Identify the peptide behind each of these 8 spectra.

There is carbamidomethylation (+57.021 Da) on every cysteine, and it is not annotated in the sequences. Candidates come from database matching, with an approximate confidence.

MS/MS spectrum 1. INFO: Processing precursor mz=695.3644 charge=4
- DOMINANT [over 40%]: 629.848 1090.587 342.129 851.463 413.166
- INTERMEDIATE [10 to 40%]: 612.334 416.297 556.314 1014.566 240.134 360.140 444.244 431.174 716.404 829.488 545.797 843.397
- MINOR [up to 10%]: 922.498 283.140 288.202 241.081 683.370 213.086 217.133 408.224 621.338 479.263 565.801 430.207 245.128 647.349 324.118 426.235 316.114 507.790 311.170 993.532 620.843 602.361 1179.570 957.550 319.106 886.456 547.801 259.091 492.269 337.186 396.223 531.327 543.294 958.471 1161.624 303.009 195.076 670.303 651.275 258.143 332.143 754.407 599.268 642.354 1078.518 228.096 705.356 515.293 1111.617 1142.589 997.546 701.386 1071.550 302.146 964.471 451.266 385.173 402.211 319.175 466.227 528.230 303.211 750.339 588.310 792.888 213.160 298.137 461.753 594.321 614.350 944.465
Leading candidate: (carb)-LVSATMSGVTTCLRFPGQLNADLRK, 0.90
Modified residues: carbamylation on the N-terminus
Theoretical neutral mass: 2777.4317 Da
Residues whose order the peaks leave open: L1-R14, R24-K25
What each peak is: y2 (303.211), y3 (416.297), y4 (531.327), y5 (602.361), y6 (716.404), y7 (829.488), y8 (957.550), y9 (1014.566), y9++ (507.790), y10 (1111.617), y10++ (556.314), y11++ (629.848), y9-NH3 (997.546), y10-NH3++ (547.801), y11-H2O++ (620.843), y11-NH3++ (621.338), b4-H2O (396.223), internal VSA-H2O (240.134), internal VSA (258.143), internal PGQ (283.140), internal FPGQ (430.207)
Likely interfering peptide: VLTNITVSCQEK (2+, m/z 696.36): b2 (213.160), y5 (651.275), y6 (750.339), y8 (964.471), y9 (1078.518), y10 (1179.570)

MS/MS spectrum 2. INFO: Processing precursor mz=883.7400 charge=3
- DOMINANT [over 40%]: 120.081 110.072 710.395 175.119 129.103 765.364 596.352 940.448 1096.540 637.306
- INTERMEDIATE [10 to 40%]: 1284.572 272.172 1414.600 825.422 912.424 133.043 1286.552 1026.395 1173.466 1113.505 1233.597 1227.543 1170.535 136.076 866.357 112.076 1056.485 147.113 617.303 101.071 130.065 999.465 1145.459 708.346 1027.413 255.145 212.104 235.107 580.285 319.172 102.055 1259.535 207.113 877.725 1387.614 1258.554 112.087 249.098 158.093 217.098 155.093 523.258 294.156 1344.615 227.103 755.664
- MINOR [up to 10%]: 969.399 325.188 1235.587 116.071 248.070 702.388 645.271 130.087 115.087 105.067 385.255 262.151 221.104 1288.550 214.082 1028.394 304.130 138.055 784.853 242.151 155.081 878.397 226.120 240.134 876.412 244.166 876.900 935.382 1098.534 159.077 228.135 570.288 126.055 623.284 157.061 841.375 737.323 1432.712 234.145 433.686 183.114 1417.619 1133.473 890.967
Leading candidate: (carb)-RRSGGGGGRFSSCGGGGGSFGAGGGFGSR, 0.90
Modified residues: carbamylation on the N-terminus
Theoretical neutral mass: 2648.1759 Da
Residues whose order the peaks leave open: R1-C13, G25-F26
What each peak is: y1 (175.119), y2 (262.151), y3 (319.172), y5 (523.258), y6 (580.285), y7 (637.306), y8 (708.346), y9 (765.364), y10 (912.424), y11 (999.465), y12 (1056.485), y13 (1113.505), y14 (1170.535), y15 (1227.543), y16 (1284.572), y1-NH3 (158.093), prec-H2O+++ (877.725), imm(R-NH3) (112.087), imm(F) (120.081), imm(C(cam)) (133.043)

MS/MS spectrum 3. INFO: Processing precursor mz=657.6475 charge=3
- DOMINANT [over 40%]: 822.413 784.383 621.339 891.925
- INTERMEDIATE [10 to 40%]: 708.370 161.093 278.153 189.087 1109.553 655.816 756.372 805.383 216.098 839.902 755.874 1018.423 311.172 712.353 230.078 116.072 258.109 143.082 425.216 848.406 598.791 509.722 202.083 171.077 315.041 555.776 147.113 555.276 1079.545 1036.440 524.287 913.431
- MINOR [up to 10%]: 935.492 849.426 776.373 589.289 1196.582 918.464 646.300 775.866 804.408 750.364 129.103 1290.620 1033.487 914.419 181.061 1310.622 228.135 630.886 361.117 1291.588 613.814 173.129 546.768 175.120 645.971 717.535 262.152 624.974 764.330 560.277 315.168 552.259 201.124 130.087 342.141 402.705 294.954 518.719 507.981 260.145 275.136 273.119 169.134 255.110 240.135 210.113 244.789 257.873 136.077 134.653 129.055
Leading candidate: STSQGSINSPVYSRHSYT, 0.99
Modified residues: none
Theoretical neutral mass: 1969.9130 Da
Residues whose order the peaks leave open: S1-T2, P10-V11, S13-T18
What each peak is: y6 (750.364), y7 (913.431), y9 (1109.553), y9++ (555.276), y10 (1196.582), y10++ (598.791), y11 (1310.622), y11++ (655.816), y12++ (712.353), y13++ (755.874), y14++ (784.383), y15++ (848.406), y16++ (891.925), b2 (189.087), y5-NH3 (646.300), y9-NH3++ (546.768), y14-NH3++ (775.866), y15-NH3++ (839.902), b2-H2O (171.077), b3-H2O (258.109), b13-H2O (1290.620), b13-NH3 (1291.588), a2 (161.093), internal SQG-H2O (255.110), internal SQG (273.119), internal SIN (315.168), imm(Y) (136.077), y9++ 13C (555.776), y13++ 13C (756.372), y14-NH3++ 13C (776.373)

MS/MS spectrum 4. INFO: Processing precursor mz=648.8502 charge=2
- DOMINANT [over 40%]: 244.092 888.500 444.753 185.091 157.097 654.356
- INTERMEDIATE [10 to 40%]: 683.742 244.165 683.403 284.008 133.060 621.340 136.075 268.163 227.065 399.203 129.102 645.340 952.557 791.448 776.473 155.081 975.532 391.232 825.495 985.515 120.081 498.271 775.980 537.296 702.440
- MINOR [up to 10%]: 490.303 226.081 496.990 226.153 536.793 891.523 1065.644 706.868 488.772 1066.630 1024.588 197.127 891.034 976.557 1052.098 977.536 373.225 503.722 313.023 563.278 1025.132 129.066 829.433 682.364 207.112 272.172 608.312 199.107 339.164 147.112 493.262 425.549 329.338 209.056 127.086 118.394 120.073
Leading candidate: (pyro)-QIPSPGLMVFPK, 0.90
Modified residues: cyclisation to pyroglutamate on the N-terminus
Theoretical neutral mass: 1295.6948 Da
Residues whose order the peaks leave open: Q1-I2
What each peak is: y1 (147.112), y2 (244.165), y3 (391.232), y4 (490.303), y5 (621.340), y7 (791.448), y8 (888.500), y8++ (444.753), y9 (975.532), y10++ (536.793), b6 (563.278), y1-H2O (129.102), y2-H2O (226.153), y3-H2O (373.225), b2-H2O (207.112), a2 (197.127), internal PGL (268.163), internal PSPG (339.164), internal PGLM (399.203), internal PGLMV (498.271), internal PGLMVF (645.340), imm(F) (120.081), y10++ 13C (537.296)

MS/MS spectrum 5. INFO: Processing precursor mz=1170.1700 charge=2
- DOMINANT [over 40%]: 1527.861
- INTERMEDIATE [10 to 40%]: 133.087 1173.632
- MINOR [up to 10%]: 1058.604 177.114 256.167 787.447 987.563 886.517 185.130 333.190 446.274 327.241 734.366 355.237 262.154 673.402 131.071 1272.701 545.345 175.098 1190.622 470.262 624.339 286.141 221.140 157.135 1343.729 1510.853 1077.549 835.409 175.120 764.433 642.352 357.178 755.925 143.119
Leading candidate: (ac)-QTKGKVKLAAVDATVNQVLASR, 0.90
Modified residues: acetylation on the N-terminus
Theoretical neutral mass: 2338.3332 Da
Residues whose order the peaks leave open: Q1-K7, L8-A9
What each peak is: y1 (175.120), y2 (262.154), y3 (333.190), y4 (446.274), y5 (545.345), y6 (673.402), y7 (787.447), y8 (886.517), y9 (987.563), y10 (1058.604), y11 (1173.632), y12 (1272.701), y13 (1343.729), y15 (1527.861), y15++ (764.433), y15-NH3++ (755.925), internal LA-CO (157.135), internal LA (185.130), internal LAA (256.167), internal AVD (286.141), internal LAAV (355.237), internal AAVD (357.178)

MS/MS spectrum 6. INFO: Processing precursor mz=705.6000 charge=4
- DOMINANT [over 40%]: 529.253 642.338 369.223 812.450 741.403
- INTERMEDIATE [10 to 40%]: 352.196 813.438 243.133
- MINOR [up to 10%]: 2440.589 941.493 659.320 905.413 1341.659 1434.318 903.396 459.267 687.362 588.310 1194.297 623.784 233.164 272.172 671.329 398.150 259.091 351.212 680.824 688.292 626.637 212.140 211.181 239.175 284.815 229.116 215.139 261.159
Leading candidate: YGTEVHTDTNKIEEFLEAVLCPPR with an M+1 precursor, 0.90
Modified residues: only the fixed ones
Theoretical neutral mass: 2817.3643 Da
Residues whose order the peaks leave open: Y1-D8, T9-K11, I12-L16, P23-R24
What each peak is: y2 (272.172), y3 (369.223), y4 (529.253), y5 (642.338), y6 (741.403), y7 (812.450), y8 (941.493), b8 (903.396), b11++ (623.784), b16+++ (626.637), y3-H2O (351.212), y3-NH3 (352.196), b12-H2O (1341.659), b12-H2O++ (671.329), internal IE-CO (215.139), internal EV (229.116), internal FL-CO (233.164), internal IE (243.133), internal EE (259.091), internal FL (261.159)

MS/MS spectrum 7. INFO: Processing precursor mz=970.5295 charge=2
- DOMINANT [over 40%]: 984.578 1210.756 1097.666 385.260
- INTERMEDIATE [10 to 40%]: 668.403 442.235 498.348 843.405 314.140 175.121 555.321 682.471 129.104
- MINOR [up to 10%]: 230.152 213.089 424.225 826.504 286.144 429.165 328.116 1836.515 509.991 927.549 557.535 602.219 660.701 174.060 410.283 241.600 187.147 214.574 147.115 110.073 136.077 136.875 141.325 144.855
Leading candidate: (ac)-MDPDTKLIGNMALLPIR, 0.99
Modified residues: acetylation on the N-terminus
Theoretical neutral mass: 1939.0271 Da
Residues whose order the peaks leave open: D2-T5, N10-M11, A12-L13, P15-I16
What each peak is: y1 (175.121), y3 (385.260), y4 (498.348), y6 (682.471), y8 (927.549), y9 (984.578), y10 (1097.666), y11 (1210.756), b1 (174.060), b5 (602.219), b7 (843.405), internal DP (213.089), internal TK (230.152), internal PDT (314.140), internal DPD (328.116), internal DPDT (429.165), internal PDTK (442.235), internal PDTKL (555.321), internal PDTKLI (668.403)

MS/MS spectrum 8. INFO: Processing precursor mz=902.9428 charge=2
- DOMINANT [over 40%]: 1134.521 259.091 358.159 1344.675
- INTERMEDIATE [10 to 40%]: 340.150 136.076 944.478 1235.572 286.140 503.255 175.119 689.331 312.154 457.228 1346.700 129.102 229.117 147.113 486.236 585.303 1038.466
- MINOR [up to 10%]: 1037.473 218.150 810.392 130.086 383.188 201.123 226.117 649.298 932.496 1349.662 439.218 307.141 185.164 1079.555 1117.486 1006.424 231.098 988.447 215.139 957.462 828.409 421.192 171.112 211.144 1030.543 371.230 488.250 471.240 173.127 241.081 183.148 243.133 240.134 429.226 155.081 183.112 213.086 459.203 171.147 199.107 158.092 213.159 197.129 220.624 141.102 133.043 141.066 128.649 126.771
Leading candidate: EEVVITPPYQVENCK, 0.99
Modified residues: only the fixed ones
Theoretical neutral mass: 1803.8713 Da
Residues whose order the peaks leave open: P8-Q10, V11-E12
What each peak is: y1 (147.113), y2 (307.141), y3 (421.192), y5 (649.298), y8 (1037.473), y9 (1134.521), y10 (1235.572), b2 (259.091), b3 (358.159), b4 (457.228), y1-H2O (129.102), y1-NH3 (130.086), y9-NH3 (1117.486), b2-H2O (241.081), b3-H2O (340.150), b4-H2O (439.218), a2 (231.098), internal TP-CO (171.112), internal VI-CO (185.164), internal IT-H2O (197.129), internal TP (199.107), internal EV-CO (201.123), internal VI (213.159), internal IT (215.139), internal EV (229.117), internal PPYQ (486.236), internal PYQV (488.250), internal PPYQV (585.303), imm(C(cam)) (133.043), imm(Y) (136.076)

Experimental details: The biological material was derived from Homo sapiens. Acquired with HCD fragmentation.